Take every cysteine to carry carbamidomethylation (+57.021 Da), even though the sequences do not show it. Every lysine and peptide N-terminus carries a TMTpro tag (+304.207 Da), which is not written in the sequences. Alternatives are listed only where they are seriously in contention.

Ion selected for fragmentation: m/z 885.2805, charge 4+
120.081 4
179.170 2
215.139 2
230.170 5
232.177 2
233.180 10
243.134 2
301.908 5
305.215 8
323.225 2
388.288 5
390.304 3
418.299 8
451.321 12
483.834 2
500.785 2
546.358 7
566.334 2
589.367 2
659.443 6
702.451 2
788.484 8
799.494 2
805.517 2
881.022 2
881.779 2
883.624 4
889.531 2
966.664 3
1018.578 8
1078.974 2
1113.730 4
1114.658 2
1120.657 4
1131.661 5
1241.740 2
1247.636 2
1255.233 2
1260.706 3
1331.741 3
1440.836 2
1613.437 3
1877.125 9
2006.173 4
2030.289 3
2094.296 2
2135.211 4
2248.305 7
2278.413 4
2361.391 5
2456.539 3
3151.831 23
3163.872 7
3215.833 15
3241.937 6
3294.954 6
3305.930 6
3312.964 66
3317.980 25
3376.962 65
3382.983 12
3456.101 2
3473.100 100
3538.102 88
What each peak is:
120.081,immonium F
305.215,intact tag
390.304,a1
418.299,b1
451.321,y1
546.358,b2
589.367,y4++
659.443,b3
702.451,y6++
788.484,b4
881.022,p-NH3++++
883.624,y2
889.531,b5
966.664,y3-CH4SO
1018.578,b6
1113.730,y4-CH4SO
1131.661,b7
1260.706,b8
1331.741,b9
1877.125,b11
2006.173,b12
2030.289,y9-CH4SO
2094.296,y9
2135.211,b13
2248.305,b14
2278.413,y11
2361.391,b15
2456.539,y13-CH4SO
3538.102,p
Top candidate: LQLETEIEALKEELLFM(ox)KK
Confidence in the match: 0.99
Share of listed intensity explained: 36% | Bond coverage: 17 of 18 | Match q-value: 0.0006 | Observed mass: 3537.093 Da | Stretches of unproven order: F16-M17

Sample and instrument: H1299 cells infected with SARS-CoV or SARS-CoV-2 or uninfected; TMT-labelled proteome and phosphopeptide-enriched samples analysed on a Q Exactive HF-X; reanalysed with MaxQuant. Sample conditions: organism: Homo sapiens; strain: H1299; material: cells. Protein cleavage by trypsin. Instrument = Q Exactive HF-X.